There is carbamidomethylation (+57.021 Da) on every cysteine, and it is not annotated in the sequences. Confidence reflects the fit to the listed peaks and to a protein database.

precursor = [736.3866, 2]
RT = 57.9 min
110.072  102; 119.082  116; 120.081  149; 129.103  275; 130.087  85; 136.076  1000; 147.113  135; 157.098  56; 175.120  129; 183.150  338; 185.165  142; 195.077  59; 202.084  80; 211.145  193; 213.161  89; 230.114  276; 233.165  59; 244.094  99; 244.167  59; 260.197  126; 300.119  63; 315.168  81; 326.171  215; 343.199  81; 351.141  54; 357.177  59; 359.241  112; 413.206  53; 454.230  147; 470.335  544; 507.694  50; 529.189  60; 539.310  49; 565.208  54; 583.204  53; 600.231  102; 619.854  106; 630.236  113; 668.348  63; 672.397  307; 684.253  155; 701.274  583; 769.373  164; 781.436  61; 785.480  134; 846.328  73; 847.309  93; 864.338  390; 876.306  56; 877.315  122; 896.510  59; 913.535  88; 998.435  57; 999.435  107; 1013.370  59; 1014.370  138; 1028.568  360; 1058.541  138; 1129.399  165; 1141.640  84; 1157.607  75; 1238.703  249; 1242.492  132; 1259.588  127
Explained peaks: 175.120 y1 | 539.310 y4 | 668.348 y5 | 781.436 y6 | 1058.541 y8 | 1157.607 y9 | 202.084 b2 | 315.168 b3 | 110.072 imm(H) | 136.076 imm(Y)
Match: NSLVNYIEQVHR, probability 0.99
PTMs: none
Explained intensity: 19%
From protein: Carboxypeptidase E (cpe, Q6NSM5)
Organism: Danio rerio
Precursor neutral mass: 1470.759 Da
Stretches of unproven order: N1-S2, N5-Y6, Q9-H11

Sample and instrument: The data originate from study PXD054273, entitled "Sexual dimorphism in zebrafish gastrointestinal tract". Sample species: Danio rerio. The sample: material: gastrointestinal tract. The sample was digested using trypsin. Fragment spectra were generated by HCD and measured on Q Exactive HF.